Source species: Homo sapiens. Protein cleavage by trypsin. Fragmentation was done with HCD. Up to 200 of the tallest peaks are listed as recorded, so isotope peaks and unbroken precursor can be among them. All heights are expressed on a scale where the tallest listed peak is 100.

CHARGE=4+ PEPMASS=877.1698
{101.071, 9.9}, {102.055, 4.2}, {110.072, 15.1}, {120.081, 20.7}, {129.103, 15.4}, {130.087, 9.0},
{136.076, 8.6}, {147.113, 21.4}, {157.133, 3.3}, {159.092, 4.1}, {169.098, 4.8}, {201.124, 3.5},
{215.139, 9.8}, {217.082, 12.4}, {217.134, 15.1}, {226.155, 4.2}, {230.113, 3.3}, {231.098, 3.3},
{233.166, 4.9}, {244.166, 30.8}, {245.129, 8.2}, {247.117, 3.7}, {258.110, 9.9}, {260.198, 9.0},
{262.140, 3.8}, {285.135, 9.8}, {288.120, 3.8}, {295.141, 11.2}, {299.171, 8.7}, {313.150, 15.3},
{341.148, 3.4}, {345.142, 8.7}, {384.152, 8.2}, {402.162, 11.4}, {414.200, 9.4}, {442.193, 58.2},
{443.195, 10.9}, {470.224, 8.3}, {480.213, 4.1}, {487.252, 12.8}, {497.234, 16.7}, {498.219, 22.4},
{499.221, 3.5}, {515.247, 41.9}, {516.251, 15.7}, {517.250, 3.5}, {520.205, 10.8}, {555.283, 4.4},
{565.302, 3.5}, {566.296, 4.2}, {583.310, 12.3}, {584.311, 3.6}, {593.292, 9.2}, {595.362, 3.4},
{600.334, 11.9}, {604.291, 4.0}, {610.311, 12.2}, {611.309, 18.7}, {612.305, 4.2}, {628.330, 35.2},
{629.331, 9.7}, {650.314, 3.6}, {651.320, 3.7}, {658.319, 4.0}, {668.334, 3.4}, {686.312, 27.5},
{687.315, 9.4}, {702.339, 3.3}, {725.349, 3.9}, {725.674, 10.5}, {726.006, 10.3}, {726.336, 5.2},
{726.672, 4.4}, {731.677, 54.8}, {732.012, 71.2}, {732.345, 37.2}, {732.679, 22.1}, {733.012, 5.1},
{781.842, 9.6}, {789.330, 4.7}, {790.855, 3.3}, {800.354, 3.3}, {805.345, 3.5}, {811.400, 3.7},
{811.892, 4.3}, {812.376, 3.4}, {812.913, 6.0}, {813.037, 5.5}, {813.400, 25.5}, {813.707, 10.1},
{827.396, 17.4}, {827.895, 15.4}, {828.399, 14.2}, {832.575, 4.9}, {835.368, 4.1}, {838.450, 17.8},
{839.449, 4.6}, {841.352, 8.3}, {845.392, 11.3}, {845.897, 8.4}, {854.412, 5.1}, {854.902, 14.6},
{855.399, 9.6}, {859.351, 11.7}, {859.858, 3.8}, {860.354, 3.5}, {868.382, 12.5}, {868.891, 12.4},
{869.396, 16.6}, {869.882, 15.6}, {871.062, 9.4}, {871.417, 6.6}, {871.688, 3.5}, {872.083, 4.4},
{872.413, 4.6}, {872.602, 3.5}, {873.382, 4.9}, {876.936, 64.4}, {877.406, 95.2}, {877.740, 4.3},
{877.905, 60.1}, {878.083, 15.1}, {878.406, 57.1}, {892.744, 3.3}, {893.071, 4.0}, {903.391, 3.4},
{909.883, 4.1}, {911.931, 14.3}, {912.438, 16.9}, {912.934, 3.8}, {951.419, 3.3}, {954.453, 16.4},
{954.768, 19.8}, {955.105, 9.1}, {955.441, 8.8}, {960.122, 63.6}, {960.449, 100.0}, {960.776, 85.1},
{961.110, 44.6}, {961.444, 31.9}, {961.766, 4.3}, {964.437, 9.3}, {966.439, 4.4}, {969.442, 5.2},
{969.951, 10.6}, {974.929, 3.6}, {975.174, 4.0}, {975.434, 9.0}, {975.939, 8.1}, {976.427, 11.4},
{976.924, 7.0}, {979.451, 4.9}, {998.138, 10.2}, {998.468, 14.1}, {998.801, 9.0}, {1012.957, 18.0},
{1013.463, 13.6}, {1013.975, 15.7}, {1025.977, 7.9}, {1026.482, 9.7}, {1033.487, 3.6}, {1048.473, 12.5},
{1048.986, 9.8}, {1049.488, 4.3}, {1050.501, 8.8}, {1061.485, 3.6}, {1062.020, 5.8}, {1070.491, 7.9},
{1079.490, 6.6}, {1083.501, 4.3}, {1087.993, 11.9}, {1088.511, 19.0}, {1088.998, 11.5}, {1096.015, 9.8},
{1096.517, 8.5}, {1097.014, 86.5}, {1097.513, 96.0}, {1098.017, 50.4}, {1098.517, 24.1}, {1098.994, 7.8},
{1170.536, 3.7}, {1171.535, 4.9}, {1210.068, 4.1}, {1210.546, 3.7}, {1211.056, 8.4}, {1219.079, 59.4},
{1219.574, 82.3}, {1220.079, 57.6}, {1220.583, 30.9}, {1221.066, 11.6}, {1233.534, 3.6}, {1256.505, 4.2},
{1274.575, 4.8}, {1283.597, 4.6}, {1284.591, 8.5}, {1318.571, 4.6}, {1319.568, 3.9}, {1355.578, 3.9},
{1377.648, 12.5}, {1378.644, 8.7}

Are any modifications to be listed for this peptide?
Yes, the peptide bears deamidation on N25.

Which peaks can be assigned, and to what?
147.113 is y1 +K | 244.166 is y2 +P | 595.362 is y5 +HTL | 838.450 is y8 +GEG | 555.283 is y10++ +RN(deam) | 811.400 is y15++ | 854.902 is y16++ +S | 911.931 is y17++ +N | 969.442 is y18++ +D | 1012.957 is y19++ +S | 1048.473 is y20++ +A | 1097.014 is y21++ +P | 731.677 is y21+++ | 1170.536 is y22++ +F | 1219.079 is y23++ +P | 813.037 is y23+++ | 1283.597 is y24++ +E | 960.122 is y27+++ +PSQ | 217.082 is b2 +SE | 288.120 is b3 +A | 402.162 is b4 +N | 515.247 is b5 +L | 628.330 is b6 +I | 129.103 is y1-H2O | 130.087 is y1-NH3 | 226.155 is y2-H2O | 1087.993 is y21-H2O++ | 1088.511 is y21-NH3++ | 1210.068 is y23-H2O++ | 1210.546 is y23-NH3++ | 1274.575 is y24-H2O++ | 384.152 is b4-H2O | 497.234 is b5-H2O | 498.219 is b5-NH3 | 610.311 is b6-H2O | 611.309 is b6-NH3 | 487.252 is a5 | 600.334 is a6 | 169.098 is PA internal | 215.139 is TL internal | 217.134 is PF-CO internal | 230.113 is QE-CO internal | 231.098 is ET internal | 245.129 is PF internal | 258.110 is QE internal | 295.141 is PSQ-H2O internal | 299.171 is ANL internal | 313.150 is PSQ internal | 345.142 is SQE internal | 442.193 is PSQE internal | 686.312 is PSQEPF internal | 101.071 is imm Q | 102.055 is imm E | 110.072 is imm H | 120.081 is imm F | 443.195 is PSQE internal M+1 | 499.221 is b5-NH3 M+1 | 516.251 is b5 M+1 | 517.250 is b5 M+2 | 629.331 is b6 M+1 | 687.315 is PSQEPF internal M+1 | 732.012 is y21+++ M+1 | 732.345 is y21+++ M+2 | 732.679 is y21+++ M+3 | 839.449 is y8 M+1 | 855.399 is y16++ M+1 | 912.438 is y17++ M+1 | 912.934 is y17++ M+2 | 960.449 is y27+++ M+1 | 960.776 is y27+++ M+2 | 961.110 is y27+++ M+3 | 969.951 is y18++ M+1 | 1013.463 is y19++ M+1 | 1097.513 is y21++ M+1 | 1098.017 is y21++ M+2 | 1098.517 is y21++ M+3 | 1211.056 is y23-NH3++ M+1 | 1219.574 is y23++ M+1 | 1220.079 is y23++ M+2 | 1220.583 is y23++ M+3

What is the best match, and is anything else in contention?
SEANLIPSQEPFPASDNSGETPQRN(deam)GEGHTLPK [fairly high, 90%] or SEANLIPSQEPFPASDN(deam)SGETPQRNGEGHTLPK [very low, 5%]